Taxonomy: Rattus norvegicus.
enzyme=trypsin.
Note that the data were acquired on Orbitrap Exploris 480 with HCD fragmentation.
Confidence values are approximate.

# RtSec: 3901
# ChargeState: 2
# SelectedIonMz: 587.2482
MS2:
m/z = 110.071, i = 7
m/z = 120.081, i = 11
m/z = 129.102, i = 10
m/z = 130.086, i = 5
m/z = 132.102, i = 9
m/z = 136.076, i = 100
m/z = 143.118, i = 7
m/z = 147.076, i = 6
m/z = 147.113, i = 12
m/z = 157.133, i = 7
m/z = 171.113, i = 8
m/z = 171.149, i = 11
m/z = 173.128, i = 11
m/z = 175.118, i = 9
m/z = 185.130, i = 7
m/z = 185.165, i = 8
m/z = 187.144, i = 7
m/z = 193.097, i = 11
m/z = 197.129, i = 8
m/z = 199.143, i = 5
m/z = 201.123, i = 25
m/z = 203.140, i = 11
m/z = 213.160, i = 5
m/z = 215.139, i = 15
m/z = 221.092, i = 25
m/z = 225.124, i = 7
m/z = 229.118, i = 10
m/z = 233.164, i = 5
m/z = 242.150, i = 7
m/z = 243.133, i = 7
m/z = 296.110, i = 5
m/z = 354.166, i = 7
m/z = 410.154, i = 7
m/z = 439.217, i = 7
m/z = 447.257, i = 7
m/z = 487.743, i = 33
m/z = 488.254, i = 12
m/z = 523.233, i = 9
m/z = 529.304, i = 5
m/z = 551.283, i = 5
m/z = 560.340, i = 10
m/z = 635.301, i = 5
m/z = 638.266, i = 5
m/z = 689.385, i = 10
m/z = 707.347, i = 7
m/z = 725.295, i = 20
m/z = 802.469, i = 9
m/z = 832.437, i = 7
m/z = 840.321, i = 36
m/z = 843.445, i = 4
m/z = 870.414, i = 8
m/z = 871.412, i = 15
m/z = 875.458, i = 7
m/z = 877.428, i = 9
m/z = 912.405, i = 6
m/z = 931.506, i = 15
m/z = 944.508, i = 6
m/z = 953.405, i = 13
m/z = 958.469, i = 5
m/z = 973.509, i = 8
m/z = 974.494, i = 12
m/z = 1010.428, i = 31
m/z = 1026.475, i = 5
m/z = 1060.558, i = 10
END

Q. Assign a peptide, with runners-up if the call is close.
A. YGLDSDLNC[+45.9877]K
Probability correct: 0.99
Lower-ranked matches: n/a

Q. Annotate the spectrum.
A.
ion	m/z
y1	147.113
y2	296.110
y3	410.154
y4	523.233
y5	638.266
y6	725.295
y7	840.321
y8	953.405
y9	1010.428
b2	221.092
y1-H2O	129.102
y1-NH3	130.086
a2	193.097
immonium Y	136.076

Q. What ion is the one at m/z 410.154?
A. m/z 410.154 = y3; the last 3 residues (NCK), charge 1+.